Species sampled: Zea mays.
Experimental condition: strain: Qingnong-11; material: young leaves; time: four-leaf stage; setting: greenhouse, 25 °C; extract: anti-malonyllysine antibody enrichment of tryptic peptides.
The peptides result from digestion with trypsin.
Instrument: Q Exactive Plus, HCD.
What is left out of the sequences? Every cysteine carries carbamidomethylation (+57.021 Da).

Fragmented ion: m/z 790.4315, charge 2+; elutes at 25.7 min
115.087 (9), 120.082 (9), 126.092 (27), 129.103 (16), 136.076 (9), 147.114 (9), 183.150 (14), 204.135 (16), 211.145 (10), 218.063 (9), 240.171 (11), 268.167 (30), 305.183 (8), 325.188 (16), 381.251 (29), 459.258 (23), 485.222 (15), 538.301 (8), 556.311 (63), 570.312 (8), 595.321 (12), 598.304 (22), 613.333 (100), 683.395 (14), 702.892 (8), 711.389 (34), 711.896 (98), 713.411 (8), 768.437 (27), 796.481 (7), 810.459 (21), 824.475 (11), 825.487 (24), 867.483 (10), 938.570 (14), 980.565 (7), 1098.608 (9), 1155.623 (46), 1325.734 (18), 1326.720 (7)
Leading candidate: IPK[+86.0004]GCLLVGPPGTGK
Assignment confidence: confident
Modifications: malonylation on K3
Formula: C70H118N18O21S
Mass error: +2.8 ppm
Share of listed intensity explained: 45%
Bond coverage: 11 of 14
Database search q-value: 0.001
Ion assignments: 129.103 = y1-H2O; 147.114 = y1; 183.150 = a2; 204.135 = y2; 211.145 = b2; 218.063 = int(GC); 305.183 = y3; 459.258 = y5; 538.301 = y6-H2O; 556.311 = y6; 595.321 = y7-H2O; 613.333 = y7; 825.487 = y9; 938.570 = y10; 1098.608 = y11; 1155.623 = y12